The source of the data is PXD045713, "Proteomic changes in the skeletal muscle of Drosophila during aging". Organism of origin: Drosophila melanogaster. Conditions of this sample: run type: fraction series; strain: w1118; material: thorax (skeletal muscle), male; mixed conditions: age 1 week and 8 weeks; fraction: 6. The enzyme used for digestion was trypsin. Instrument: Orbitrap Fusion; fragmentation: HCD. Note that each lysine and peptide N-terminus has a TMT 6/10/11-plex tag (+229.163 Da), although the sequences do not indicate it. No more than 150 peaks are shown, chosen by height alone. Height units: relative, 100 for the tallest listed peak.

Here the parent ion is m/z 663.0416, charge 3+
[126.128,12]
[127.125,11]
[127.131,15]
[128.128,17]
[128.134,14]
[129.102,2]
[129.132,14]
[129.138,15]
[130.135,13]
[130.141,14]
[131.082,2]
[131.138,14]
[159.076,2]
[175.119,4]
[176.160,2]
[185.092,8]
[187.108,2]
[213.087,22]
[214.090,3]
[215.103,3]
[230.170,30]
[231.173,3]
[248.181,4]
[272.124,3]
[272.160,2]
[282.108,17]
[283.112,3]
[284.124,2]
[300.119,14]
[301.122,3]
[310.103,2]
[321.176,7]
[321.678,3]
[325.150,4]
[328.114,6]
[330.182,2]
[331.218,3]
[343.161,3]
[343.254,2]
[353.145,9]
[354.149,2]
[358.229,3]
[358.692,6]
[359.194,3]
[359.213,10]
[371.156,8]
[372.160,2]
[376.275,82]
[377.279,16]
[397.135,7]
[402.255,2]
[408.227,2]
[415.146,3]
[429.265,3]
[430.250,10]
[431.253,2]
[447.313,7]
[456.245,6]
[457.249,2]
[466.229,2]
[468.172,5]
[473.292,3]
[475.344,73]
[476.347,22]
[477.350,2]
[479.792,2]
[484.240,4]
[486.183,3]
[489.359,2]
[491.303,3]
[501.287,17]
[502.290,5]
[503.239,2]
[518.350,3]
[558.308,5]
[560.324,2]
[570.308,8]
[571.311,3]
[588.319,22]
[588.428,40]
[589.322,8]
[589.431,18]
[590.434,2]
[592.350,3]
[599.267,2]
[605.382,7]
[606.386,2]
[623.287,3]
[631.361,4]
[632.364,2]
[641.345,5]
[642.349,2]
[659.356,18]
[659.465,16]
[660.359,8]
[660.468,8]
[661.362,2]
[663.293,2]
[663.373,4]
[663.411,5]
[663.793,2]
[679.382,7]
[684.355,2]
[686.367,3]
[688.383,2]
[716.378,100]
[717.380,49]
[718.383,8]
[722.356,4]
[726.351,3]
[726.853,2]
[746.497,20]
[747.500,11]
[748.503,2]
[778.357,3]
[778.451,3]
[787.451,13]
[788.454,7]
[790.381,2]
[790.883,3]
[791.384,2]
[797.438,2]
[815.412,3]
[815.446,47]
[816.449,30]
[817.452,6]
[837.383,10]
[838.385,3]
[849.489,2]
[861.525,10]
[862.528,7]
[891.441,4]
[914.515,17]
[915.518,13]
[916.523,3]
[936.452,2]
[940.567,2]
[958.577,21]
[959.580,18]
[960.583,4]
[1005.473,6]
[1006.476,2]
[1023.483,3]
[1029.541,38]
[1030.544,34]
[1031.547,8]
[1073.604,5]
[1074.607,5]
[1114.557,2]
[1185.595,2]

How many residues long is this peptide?
Residue count: 16.

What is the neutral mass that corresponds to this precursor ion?
1986.103 Da, obtained as 3 × (m/z − 1.00728).

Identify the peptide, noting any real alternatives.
{"EAASAGVVDPDSALVK": 0.99}

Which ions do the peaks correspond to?
y1 +K = 376.28, y2 +V = 475.34, y3 +L = 588.43, y4 +A = 659.47, y5 +S = 746.50, y6 +D = 861.53, y7 +P = 958.58, y7^2+ = 479.79, y8 +D = 1073.60, b1 +E = 359.21, b2 +A = 430.25, b3 +A = 501.29, b4 +S = 588.32, b5 +A = 659.36, b6 +G = 716.38, b7 +V = 815.45, b8 +V = 914.52, b9 +D = 1029.54, y7-H2O = 940.57, b4-H2O = 570.31, b5-H2O = 641.35, b7-H2O = 797.44, a1 = 331.22, a2 = 402.26, a3 = 473.29, a4 = 560.32, a5 = 631.36, a6 = 688.38, a7 = 787.45, int. AS-CO = 131.08, int. AS = 159.08, int. DP-CO = 185.09, int. VD-CO = 187.11, int. DP = 213.09, int. VD = 215.10, int. SAL = 272.16, int. PDS-H2O = 282.11, int. PDS = 300.12, int. DPD = 328.11, int. PDSA = 371.16, int. DPDS = 415.15, int. PDSAL = 484.24, whole tag = 230.17, reporter ion = 126.13, reporter ion = 127.13, reporter ion = 127.13, reporter ion = 128.13, reporter ion = 128.13, reporter ion = 129.13, reporter ion = 129.14, reporter ion = 130.14, reporter ion = 130.14, reporter ion = 131.14, int. DP iso1 = 214.09, whole tag iso1 = 231.17, int. PDS-H2O iso1 = 283.11, int. PDS iso1 = 301.12, int. PDSA iso1 = 372.16, y1 iso1 = 377.28, b2 iso1 = 431.25, y2 iso1 = 476.35, y2 iso2 = 477.35, b3 iso1 = 502.29, b4-H2O iso1 = 571.31, b4 iso1 = 589.32, y3 iso1 = 589.43, y3 iso2 = 590.43, a5 iso1 = 632.36, b5-H2O iso1 = 642.35, b5 iso1 = 660.36, y4 iso1 = 660.47, b5 iso2 = 661.36, b6 iso1 = 717.38, b6 iso2 = 718.38, y5 iso1 = 747.50, y5 iso2 = 748.50, a7 iso1 = 788.45, b7 iso1 = 816.45, b7 iso2 = 817.45, y6 iso1 = 862.53, b8 iso1 = 915.52, b8 iso2 = 916.52, y7 iso1 = 959.58, y7 iso2 = 960.58, b9 iso1 = 1030.54, b9 iso2 = 1031.55, y8 iso1 = 1074.61

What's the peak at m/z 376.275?
m/z 376.275 corresponds to y1, i.e. the last residue (K), charge 1+.

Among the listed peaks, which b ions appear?
b1, b2, b3, b4, b5, b6, b7, b8 and b9.

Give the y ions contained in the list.
y1, y2, y3, y4, y5, y6, y7 and y8.